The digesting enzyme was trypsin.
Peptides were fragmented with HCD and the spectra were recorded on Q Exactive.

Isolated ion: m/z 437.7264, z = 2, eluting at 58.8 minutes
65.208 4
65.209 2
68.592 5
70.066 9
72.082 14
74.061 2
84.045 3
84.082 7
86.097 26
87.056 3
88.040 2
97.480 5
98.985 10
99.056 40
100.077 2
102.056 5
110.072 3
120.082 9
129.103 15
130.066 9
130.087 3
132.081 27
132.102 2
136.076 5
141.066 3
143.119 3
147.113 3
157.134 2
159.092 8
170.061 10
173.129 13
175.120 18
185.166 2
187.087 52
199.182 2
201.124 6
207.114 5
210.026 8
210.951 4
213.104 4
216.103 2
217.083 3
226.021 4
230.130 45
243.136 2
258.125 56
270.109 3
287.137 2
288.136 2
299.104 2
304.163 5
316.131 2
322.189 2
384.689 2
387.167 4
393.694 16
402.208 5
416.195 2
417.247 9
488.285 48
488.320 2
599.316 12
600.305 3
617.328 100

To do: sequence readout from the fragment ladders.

Charge 2+ and m/z 437.7264 put the neutral mass of the precursor at 873.438 Da.

y ladder (C-terminus first), start = water + proton (19.018):
y1 175.120: +156.102 = R
y2 304.163: +129.043 = E
y3 417.247: +113.084 = L/I
y4 488.285: +71.038 = A
y5 617.328: +129.043 = E
Subtracting the last y ion from MH+: 257.12 = a gap that could be A + W, or E + Q

b series, reading in from the N-terminus, initial value a proton (1.007):
b2 258.125: +257.118 = a gap that could be A + W, or E + K, or E + Q
b3 387.167: +129.042 = E

So far the sequence reads <gap 257.118>EALER, with masses in place of the unread parts. Any L could be I.

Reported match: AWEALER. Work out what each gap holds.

Gap 257.118 -> AW (257.116)
Its calculated mass is 873.434 Da, and the precursor gives 873.438.

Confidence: 99%
Peak labels:
* 617.33 = y5
* 258.13 = b2
* 488.29 = y4
* 230.13 = a2
* 86.10 = imm. L/I
* 175.12 = y1
* 393.69 = y6-NH3++
* 599.32 = y5-H2O
* 417.25 = y3
* 159.09 = imm. W
* 102.06 = imm. E
* 304.16 = y2
* 402.21 = y6++
* 387.17 = b3
* 600.31 = y5-NH3
* 84.05 = imm. E-H2O
* 243.14 = internal LE
* 288.14 = internal WE-CO
* 287.14 = y2-NH3
* 316.13 = internal WE